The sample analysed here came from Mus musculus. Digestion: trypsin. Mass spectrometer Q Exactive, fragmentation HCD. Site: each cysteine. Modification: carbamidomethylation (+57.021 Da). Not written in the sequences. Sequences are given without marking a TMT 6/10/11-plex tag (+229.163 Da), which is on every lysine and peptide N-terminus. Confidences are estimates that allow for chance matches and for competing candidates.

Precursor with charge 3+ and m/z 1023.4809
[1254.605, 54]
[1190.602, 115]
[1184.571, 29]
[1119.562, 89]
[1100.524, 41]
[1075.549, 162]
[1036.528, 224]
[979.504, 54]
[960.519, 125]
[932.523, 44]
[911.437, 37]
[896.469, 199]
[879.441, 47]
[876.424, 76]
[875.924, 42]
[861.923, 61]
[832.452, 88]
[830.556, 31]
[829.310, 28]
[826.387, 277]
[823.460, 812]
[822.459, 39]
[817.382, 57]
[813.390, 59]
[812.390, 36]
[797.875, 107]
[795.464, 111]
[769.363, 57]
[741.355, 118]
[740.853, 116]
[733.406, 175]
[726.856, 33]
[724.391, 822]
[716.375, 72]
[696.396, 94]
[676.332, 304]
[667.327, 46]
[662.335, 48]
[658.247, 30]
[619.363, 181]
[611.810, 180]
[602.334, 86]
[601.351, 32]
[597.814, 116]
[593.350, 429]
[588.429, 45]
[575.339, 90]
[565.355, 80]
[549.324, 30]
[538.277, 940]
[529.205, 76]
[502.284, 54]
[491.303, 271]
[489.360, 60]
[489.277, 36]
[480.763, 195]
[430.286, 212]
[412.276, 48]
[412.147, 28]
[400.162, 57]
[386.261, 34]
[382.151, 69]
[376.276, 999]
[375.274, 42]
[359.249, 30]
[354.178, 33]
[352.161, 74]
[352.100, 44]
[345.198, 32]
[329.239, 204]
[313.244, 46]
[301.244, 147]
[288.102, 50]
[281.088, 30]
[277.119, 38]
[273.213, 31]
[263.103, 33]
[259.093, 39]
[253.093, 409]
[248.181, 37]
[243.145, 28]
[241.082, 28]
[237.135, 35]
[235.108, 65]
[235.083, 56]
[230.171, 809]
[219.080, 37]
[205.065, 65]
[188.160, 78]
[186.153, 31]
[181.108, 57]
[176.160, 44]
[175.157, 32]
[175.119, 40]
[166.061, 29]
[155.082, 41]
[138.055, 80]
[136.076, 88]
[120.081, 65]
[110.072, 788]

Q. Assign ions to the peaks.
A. 376.276 (y1 +K), 491.303 (y2 +D), 619.363 (y3 +Q), 733.406 (y4 +N), 896.469 (y5 +Y), 1100.524 (y7 +GM(+15.99)), 329.239 (b1 +V), 430.286 (b2 +T), 593.350 (b3 +Y), 724.391 (b4 +M), 823.460 (b5 +V), 960.519 (b6 +H), 480.763 (b6^2), 1075.549 (b7 +D), 538.277 (b7^2), 611.810 (b8^2 +F), 676.332 (b9^2 +E), 740.853 (b10^2 +E), 769.363 (b11^2 +G), 797.875 (b12^2 +G), 826.387 (b13^2 +G), 875.924 (b14^2 +V), 911.437 (b15^2 +A), 359.249 (y1-17), 601.351 (y3-18), 602.334 (y3-17), 716.375 (y4-17), 879.441 (y5-17), 979.504 (y6-64), 1036.528 (y7-64), 1254.605 (y9-64), 412.276 (b2-18), 575.339 (b3-18), 667.327 (b9-18^2), 817.382 (b13-18^2), 301.244 (a1), 565.355 (a3), 696.396 (a4), 795.464 (a5), 932.523 (a6), 205.065 (internal M(+15.99)G), 219.080 (internal AM(+15.99)), 235.108 (internal DF-28), 237.135 (internal VH), 241.082 (internal EE-18), 253.093 (internal HD), 259.093 (internal EE), 263.103 (internal DF), 277.119 (internal FE), 352.100 (internal M(+15.99)GM(+15.99)), 352.161 (internal VHD), 400.162 (internal HDF), 529.205 (internal HDFE), 110.072 (immonium H), 120.081 (immonium F), 136.076 (immonium Y), 230.171 (whole tag), 741.355 (b10^2 M+1), 876.424 (b14^2 M+1)

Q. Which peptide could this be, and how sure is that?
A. VTYMVHDFEEGGGVAM(+15.99)GM(+15.99)YNQDK
Est. probability: 99%

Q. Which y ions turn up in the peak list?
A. y1, y2, y3, y4, y5 and y7.

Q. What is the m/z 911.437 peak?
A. For m/z 911.437, the assignment is b15^2: the first 15 residues (VTYMVHDFEEGGGVA), charge 2+.

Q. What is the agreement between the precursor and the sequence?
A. The theoretical m/z is 1023.4783, which gives an error of +2.5 ppm.